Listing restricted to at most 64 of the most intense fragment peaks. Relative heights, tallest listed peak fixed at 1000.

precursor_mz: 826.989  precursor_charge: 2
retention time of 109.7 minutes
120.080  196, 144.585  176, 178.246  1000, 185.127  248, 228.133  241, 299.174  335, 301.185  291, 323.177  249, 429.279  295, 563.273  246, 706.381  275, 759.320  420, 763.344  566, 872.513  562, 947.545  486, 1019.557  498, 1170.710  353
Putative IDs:
  IANLAANLGSILQNLK, toss-up
Precursor neutral mass: 1651.963 Da
What each peak is: b2 (185.127); b3 (299.174); y8 (872.513)

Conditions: Enzyme: trypsin. Fragmentation = HCD.